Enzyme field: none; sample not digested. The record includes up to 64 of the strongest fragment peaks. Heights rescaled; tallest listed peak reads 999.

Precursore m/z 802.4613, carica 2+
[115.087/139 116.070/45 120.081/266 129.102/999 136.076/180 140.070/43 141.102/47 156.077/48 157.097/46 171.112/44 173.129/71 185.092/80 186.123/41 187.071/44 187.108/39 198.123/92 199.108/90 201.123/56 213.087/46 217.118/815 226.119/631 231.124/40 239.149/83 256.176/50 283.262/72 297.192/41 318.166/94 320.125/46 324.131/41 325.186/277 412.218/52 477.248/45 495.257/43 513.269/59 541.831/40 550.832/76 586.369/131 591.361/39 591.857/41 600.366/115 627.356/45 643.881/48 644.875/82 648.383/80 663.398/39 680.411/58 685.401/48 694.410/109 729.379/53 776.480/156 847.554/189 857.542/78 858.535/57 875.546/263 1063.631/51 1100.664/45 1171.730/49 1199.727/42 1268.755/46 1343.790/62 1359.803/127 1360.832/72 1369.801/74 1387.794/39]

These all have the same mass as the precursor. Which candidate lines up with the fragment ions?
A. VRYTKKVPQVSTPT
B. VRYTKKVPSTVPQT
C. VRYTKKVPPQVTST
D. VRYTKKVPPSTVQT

It is A, VRYTKKVPQVSTPT.

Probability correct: 0.99
Peak annotations: 217.118 y2; 318.166 y3; 729.379 y7; 256.176 b2; 648.383 b5; 776.480 b6; 875.546 b7; 1100.664 b9; 550.832 b9(2+); 1199.727 b10; 600.366 b10(2+); 643.881 b11(2+); 1387.794 b12; 694.410 b12(2+); 199.108 y2-H2O; 239.149 b2-NH3; 857.542 b7-H2O; 541.831 b9-H2O(2+); 591.361 b10-H2O(2+); 591.857 b10-NH3(2+); 1268.755 b11-H2O; 1369.801 b12-H2O; 685.401 b12-H2O(2+); 847.554 a7; 1171.730 a10; 1359.803 a12; 325.186 int VPQ; 412.218 int PQVS; 513.269 int PQVST; 136.076 imm. Y